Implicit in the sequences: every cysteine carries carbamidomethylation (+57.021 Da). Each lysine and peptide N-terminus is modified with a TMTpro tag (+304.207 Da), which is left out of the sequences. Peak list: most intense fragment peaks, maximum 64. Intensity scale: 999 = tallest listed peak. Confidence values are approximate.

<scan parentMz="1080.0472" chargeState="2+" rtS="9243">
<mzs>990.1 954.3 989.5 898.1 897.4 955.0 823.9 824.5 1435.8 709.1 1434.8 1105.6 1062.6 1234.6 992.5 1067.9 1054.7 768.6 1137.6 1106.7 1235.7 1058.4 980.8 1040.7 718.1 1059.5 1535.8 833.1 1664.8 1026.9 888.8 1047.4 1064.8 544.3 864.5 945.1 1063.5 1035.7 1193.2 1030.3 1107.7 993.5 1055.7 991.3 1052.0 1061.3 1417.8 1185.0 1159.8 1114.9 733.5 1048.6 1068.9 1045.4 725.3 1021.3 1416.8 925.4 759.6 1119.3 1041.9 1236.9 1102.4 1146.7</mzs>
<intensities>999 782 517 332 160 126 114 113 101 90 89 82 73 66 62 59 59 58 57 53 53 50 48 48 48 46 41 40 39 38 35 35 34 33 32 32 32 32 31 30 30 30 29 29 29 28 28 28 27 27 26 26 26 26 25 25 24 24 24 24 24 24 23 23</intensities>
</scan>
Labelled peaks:
ion	m/z
y6	725.3
y8	925.4
b4	733.5
b5	864.5
b6	992.5
b7	1105.6
b8	1234.6
b10	1434.8
b11	1535.8
b12	1664.8
b10-H2O	1416.8
b10-NH3	1417.8
b6 13C	993.5
b7 13C	1106.7
b8 13C	1235.7
Potential peptides: {"ADLEMQIESLTEELAY": 0.90}
Error: +5.7 ppm
Matched intensity: 12%
Species: Homo sapiens
Precursor neutral mass: 2158.080 Da

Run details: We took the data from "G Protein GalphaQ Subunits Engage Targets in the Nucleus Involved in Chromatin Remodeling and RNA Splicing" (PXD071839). Species: Homo sapiens. Recorded for this sample: strain: HEK293A; material: cells; extract: streptavidin pulldown of biotinylated proteins; multiplexed conditions: Galphaq(Q209L)-TurboID, Galphaq(wild type)-TurboID, TurboID-CaaX control. Cleaved with trypsin. Instrument: Orbitrap Fusion (fragmentation by CID). The fragment scans are low resolution (about ±0.5 m/z).